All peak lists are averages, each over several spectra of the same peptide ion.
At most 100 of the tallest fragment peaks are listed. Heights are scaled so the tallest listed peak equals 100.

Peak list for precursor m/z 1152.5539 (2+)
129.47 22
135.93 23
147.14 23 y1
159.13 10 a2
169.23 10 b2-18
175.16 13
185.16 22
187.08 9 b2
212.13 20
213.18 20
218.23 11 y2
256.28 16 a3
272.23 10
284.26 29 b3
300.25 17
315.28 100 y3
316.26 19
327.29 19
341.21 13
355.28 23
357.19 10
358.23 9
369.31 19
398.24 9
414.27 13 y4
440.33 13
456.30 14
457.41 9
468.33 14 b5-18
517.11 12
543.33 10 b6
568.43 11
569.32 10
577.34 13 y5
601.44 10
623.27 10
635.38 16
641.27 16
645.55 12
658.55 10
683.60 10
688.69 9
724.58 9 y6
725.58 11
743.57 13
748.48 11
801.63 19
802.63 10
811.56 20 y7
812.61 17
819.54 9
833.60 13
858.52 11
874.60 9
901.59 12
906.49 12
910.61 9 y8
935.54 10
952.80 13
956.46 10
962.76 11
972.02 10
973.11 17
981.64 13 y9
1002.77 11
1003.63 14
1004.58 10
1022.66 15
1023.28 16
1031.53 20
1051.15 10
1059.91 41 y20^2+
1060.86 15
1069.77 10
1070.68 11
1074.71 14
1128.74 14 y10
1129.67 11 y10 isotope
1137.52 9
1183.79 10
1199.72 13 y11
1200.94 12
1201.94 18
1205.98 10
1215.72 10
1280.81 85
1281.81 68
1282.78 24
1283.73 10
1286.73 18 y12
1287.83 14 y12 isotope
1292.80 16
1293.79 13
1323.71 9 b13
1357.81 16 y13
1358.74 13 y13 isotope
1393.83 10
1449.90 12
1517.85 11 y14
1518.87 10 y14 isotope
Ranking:
  VSPSDGPFC[Carbamidomethyl]ASAFAVSFYVPAK, 0.99
Chemical formula: C107H154N24O31S; Residues the ladder does not order: V1-S2, S4-G6, P7-F8

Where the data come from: Species of origin: Zea mays. Precursor fragmentation: HCD. Fragment masses are of low resolution, good to about 0.5 m/z.